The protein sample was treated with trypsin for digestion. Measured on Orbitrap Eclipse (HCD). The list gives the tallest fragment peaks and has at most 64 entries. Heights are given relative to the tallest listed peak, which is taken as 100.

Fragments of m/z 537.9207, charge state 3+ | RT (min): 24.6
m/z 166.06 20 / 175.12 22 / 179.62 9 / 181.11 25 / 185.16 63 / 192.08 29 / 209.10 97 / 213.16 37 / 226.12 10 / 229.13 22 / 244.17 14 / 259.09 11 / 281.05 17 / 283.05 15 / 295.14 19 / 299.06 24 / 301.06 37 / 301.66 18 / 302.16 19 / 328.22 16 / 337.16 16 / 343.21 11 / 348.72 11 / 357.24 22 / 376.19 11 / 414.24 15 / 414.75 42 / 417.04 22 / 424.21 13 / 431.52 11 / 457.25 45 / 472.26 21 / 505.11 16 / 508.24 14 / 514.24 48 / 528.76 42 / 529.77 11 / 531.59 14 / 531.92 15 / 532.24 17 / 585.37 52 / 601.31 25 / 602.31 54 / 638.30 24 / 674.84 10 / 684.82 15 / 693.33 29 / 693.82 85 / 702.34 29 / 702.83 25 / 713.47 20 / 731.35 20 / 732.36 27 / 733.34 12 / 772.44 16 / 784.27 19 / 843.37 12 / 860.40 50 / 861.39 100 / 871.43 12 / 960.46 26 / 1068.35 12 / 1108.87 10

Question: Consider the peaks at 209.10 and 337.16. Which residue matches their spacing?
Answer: For a gap of 128.06, the match is glutamine (Q), with residue mass 128.06.

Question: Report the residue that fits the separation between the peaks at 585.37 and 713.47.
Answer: The interval measures 128.10 and matches lysine (K), residue mass 128.09.

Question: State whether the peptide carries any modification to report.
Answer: Modified: yes (carbamidomethylation on C4).

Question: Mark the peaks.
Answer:
b2 209.10
y12-NH3 2+ 693.82
y5 585.37
y7 2+ 414.75
y2-H2O 213.16
y12 2+ 702.34
y12-H2O 2+ 693.33
a2 181.11
y11 2+ 638.30
y6 2+ 357.24
y8 2+ 472.26
y6 713.47
b7 784.27
precursor-NH3 3+ 532.24
b3 337.16
y3 328.22
precursor-H2O 3+ 531.92
y9 2+ 529.77
y6-NH3 2+ 348.72

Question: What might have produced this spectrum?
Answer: AHQC(cam)GDDDKTRPLV
Estimated probability: 99%